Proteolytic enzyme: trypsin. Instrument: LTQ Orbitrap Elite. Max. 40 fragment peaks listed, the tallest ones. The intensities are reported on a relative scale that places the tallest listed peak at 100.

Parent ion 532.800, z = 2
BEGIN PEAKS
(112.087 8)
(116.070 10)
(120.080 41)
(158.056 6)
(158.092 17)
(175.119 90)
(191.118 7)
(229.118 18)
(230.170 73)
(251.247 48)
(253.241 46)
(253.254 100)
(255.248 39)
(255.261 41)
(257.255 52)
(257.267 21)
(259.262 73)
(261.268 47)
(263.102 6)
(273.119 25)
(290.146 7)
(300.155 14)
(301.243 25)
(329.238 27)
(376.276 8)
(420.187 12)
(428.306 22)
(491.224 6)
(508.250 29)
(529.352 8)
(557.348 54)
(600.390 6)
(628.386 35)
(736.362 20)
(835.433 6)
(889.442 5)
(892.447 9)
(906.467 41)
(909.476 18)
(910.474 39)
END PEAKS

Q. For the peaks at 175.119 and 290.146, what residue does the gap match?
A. It works out to 115.027, which fits aspartate (D) (residue mass 115.027).

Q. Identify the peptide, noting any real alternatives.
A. {"[TMT6plex]-VVEAFDR": 0.99}

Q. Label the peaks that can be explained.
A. {"y1": 175.119, "y2": 290.146, "y4": 508.250, "y6": 736.362, "b1": 329.238, "b2": 428.306, "b3": 557.348, "b4": 628.386, "y1-NH3": 158.092, "y2-NH3": 273.119, "y3-NH3": 420.187, "y4-NH3": 491.224, "a1": 301.243, "a3": 529.352, "a4": 600.390, "int(VEA)": 300.155, "immonium R-NH3": 112.087, "immonium F": 120.080, "intact tag": 230.170}

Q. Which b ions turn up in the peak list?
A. b1, b2, b3 and b4.

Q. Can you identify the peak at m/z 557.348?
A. At m/z 557.348: b3, corresponding to the first 3 residues (VVE), charge 1+.

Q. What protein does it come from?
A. Myosin heavy chain (MGAL_10B062845, A0A8B6EPW8), residues 389 to 395.